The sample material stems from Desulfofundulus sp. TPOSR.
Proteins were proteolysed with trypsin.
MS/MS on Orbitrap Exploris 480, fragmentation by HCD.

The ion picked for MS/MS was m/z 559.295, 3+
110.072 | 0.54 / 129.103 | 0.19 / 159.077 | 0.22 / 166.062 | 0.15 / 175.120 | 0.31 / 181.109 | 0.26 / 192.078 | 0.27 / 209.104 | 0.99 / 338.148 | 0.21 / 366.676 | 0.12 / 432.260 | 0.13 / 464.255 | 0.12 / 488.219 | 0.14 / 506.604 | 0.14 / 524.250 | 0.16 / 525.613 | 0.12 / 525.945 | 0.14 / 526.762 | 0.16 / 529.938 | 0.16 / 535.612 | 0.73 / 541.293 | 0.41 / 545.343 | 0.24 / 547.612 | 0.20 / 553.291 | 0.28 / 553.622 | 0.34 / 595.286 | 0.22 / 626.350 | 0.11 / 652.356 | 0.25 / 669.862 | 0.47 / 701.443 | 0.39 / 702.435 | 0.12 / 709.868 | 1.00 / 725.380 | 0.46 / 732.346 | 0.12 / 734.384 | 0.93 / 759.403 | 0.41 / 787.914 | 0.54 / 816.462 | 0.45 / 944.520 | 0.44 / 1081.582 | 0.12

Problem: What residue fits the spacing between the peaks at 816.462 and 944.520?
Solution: Gap of 128.058 observed, consistent with residue mass 128.059 for glutamine (Q).

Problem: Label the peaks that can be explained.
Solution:
- 175.120: y1 +R
- 432.260: y3 +KE
- 545.343: y4 +L
- 816.462: y7 +DGV
- 944.520: y8 +Q
- 1081.582: y9 +H
- 541.293: y9++
- 626.350: y11++ +GI
- 669.862: y12++ +S
- 734.384: y13++ +E
- 535.612: y14+++ +H
- 209.104: b2 +AH
- 338.148: b3 +E
- 595.286: b6 +SGI
- 732.346: b7 +H
- 366.676: b7++
- 488.219: b9++ +QD
- 464.255: y8-NH3++
- 725.380: y13-H2O++
- 181.109: a2
- 553.291: precursor-H2O+++
- 110.072: imm(H)
- 553.622: precursor-H2O+++ iso1

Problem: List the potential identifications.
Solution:
1. AHESGIHQDGVLKER, probability 99%